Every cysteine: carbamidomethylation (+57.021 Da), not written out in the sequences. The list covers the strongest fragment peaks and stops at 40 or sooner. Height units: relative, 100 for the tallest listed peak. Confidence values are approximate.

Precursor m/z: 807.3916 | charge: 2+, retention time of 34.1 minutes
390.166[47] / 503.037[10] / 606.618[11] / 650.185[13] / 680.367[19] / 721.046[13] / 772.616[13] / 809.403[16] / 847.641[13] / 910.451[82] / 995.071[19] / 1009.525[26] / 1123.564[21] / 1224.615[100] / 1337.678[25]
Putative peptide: M[Oxidation]EITNVTEYDAIAK
ID confidence: 99%
PTMs: oxidation on M1
Calculated mass: 1612.7654 Da
Error: +2.0 ppm
Bonds covered: 7 of 13
Residues whose order the peaks leave open: M1-E2, Y9-K14
Peak labels:
390.166,b3
680.367,y6
809.403,y7
910.451,y8
1009.525,y9
1123.564,y10
1224.615,y11
1337.678,y12

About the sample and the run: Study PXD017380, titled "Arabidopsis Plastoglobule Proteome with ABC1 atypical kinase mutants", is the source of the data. Sampled organism(s): Arabidopsis thaliana. Sample conditions: strain: Col-0; time: 2.5 weeks growth; medium: soil, 16 hour photoperiod. Digestion enzyme: trypsin. The spectra were recorded on Q Exactive.